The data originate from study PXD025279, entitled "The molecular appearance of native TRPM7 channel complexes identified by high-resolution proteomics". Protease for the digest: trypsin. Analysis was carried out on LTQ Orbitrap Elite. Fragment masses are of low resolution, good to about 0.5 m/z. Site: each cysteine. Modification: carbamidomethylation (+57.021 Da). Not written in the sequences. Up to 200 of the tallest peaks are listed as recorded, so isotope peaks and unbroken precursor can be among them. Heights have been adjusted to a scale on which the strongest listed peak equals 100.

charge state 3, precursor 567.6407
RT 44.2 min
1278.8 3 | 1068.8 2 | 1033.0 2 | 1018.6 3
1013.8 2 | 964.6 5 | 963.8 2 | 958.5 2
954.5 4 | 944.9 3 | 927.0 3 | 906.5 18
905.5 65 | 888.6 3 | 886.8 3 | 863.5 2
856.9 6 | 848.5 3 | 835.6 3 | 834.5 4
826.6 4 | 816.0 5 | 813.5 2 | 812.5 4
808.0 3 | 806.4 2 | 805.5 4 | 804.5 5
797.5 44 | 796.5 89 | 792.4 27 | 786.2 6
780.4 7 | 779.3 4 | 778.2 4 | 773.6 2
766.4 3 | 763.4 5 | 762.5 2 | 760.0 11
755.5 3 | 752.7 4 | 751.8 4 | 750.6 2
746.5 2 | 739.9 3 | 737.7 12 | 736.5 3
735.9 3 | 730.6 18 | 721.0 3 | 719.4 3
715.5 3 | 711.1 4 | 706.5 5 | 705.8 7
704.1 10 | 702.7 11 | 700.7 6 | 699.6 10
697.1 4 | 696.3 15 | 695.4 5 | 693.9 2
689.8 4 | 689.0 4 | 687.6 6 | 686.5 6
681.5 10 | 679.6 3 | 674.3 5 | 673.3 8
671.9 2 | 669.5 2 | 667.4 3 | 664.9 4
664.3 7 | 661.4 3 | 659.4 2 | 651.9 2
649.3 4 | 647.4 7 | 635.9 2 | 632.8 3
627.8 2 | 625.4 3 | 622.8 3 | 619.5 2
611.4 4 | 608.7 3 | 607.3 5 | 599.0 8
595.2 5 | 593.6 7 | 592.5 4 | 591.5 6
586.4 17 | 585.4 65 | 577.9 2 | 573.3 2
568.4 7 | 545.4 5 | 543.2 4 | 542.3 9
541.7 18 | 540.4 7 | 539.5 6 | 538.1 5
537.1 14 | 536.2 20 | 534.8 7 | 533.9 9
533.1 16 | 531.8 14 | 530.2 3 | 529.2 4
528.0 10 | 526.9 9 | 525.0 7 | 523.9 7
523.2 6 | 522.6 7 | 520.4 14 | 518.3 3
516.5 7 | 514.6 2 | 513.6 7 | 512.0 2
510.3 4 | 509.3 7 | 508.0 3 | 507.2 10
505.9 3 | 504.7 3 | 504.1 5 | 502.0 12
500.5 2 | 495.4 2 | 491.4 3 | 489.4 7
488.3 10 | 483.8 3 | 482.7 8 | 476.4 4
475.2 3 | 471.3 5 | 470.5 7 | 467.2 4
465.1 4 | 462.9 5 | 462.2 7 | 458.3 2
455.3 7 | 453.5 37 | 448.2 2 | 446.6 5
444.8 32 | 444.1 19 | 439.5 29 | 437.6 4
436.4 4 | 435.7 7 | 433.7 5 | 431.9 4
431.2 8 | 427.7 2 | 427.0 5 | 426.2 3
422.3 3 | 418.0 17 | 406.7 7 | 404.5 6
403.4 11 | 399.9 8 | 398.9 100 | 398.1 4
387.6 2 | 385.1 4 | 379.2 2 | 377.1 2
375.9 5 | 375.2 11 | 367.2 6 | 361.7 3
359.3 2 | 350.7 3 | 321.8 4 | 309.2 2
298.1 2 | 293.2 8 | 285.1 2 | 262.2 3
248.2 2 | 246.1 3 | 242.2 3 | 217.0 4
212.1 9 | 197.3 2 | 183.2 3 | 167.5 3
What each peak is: [(262.2, "y2"), (293.2, "y5^2+ or b3-17"), (375.2, "y3"), (398.9, "y7^2+"), (453.5, "b9^2+"), (488.3, "y4"), (502.0, "b10^2+"), (573.3, "b6-18"), (585.4, "y5"), (586.4, "y5 isotope"), (696.3, "y13^2+"), (699.6, "y6"), (792.4, "b8"), (796.5, "y7"), (797.5, "y7 isotope"), (905.5, "b9"), (906.5, "b9 isotope")]
What it could be:
1) ATHPPSSNLPNPLLSR (confidence 99%)
Modifications: none
Chemical formula: C74H121N23O23
Monoisotopic mass: 1699.9006 Da
Matched intensity: 35%
Backbone bonds with an ion: 8 of 15
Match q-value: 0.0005
Protein's organism: Rattus norvegicus
Order taken from the database: A1-H3, P4-N8, S15-R16